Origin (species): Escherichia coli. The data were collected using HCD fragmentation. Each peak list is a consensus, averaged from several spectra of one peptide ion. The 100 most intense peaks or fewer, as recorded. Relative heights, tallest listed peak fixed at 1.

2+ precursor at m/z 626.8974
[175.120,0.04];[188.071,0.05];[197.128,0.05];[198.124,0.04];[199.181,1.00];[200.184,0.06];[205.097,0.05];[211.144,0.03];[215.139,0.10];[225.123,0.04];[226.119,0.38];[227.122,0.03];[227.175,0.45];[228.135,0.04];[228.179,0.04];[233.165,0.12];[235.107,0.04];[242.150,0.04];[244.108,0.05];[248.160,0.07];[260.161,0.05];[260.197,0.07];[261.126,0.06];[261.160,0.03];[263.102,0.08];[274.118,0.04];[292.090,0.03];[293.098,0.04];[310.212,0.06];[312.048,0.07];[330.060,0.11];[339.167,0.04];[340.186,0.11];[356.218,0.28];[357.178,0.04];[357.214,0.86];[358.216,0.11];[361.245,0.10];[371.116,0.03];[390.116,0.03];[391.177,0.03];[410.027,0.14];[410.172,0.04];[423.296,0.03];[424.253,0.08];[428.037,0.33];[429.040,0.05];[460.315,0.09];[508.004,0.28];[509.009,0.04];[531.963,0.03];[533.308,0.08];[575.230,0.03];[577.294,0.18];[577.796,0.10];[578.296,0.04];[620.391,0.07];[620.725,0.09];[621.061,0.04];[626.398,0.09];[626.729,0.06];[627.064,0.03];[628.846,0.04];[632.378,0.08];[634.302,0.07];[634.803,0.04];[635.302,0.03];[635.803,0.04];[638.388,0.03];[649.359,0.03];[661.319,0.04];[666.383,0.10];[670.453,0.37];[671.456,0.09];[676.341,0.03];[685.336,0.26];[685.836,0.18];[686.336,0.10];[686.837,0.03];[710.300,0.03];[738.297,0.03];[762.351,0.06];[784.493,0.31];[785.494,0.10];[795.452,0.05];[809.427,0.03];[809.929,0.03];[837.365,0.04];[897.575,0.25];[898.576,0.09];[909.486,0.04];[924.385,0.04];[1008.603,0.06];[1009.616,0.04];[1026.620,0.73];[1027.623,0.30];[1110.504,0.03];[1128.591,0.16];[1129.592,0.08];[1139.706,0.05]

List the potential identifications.
LIEINPLVITK [high]

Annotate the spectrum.
y2 +TK (248.160); y3 +I (361.245); y4 +V (460.315); y6 +PL (670.453); y7 +N (784.493); y8 +I (897.575); y9 +E (1026.620); y10 +I (1139.706); b2 +LI (227.175); b3 +E (356.218); y9-H2O (1008.603); a2 (199.181); int. PLV (310.212); int. EIN-H2O (339.167); int. EIN (357.178); int. PLVI (423.296); int. NPLV (424.253); a2 iso1 (200.184); b2 iso1 (228.179); y6 iso1 (671.456); y7 iso1 (785.494); y8 iso1 (898.576); y9-H2O iso1 (1009.616); y9 iso1 (1027.623)